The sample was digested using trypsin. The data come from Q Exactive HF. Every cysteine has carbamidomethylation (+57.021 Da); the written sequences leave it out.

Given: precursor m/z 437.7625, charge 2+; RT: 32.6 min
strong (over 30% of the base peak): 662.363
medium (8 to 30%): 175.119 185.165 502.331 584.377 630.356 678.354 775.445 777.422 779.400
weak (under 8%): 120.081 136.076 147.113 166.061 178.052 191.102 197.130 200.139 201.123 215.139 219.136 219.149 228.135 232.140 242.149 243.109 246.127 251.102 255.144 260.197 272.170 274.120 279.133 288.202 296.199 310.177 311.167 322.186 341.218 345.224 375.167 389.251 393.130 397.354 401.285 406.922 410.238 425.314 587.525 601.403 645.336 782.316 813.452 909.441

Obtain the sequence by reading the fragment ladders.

In neutral form, the 2+ precursor at m/z 437.7625 has a mass of 873.510 Da.

From the C-terminus, the y series, with water plus one proton (19.018) as its origin:
y1 175.119: +156.101 = R
y2 288.202: +113.083 = L/I
y3 389.251: +101.049 = T
y4 502.331: +113.080 = L/I
y5 662.363: +160.032 = C(+57.02)
y6 775.445: +113.082 = L/I
From: last y ion; to: whole peptide (MH+); difference: 99.07 = V

This spectrum was matched to VICLTLR, which has a computed mass of 873.511 Da. These steps cannot tell L from I.

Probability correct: 99%
Peak labels: {"175.119": "y1", "185.165": "a2", "197.130": "internal LT-H2O", "215.139": "internal LT", "246.127": "internal IC-CO", "274.120": "internal IC", "288.202": "y2", "375.167": "internal CLT", "389.251": "y3", "502.331": "y4", "645.336": "y5-NH3", "662.363": "y5", "775.445": "y6"}